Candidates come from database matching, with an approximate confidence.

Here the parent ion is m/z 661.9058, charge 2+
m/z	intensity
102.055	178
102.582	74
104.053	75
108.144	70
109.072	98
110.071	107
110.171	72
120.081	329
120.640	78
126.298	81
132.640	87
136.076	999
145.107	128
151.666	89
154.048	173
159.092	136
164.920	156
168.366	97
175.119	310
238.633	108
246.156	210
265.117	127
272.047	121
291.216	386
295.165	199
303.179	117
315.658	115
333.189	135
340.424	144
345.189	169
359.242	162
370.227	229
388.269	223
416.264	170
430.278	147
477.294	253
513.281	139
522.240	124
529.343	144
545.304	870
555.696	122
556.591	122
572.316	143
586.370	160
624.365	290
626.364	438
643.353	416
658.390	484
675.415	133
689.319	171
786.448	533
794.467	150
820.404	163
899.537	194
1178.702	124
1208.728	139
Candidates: {"(+144.10)-TGLLGIFWK(+144.10)": "99%"}
PTMs: an iTRAQ 4-plex tag on the N-terminus and an iTRAQ 4-plex tag on K9 | Chemical formula: C60[13C]6H103N13[15N]2O13 | Calculated mass: 1321.8002 Da | Error: -2.4 ppm | Backbone bonds with an ion: 8 of 8 | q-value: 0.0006 | Organism: Mus musculus | Measured neutral mass: 1321.797 Da
Peak labels:
  291.216 y1
  120.081 immonium F
  624.365 y3
  477.294 y2
  388.269 a3
  246.156 b1
  416.264 b3
  586.370 b5
  794.467 y5
  529.343 b4
  159.092 immonium W
  303.179 b2

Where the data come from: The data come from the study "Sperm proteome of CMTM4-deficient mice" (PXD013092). The material is from Mus musculus. Sample details: material: sperm; itraq mix: Cmtm4 knockout and wild type. Digestion enzyme: trypsin. The experiment used Q Exactive as its mass spectrometer.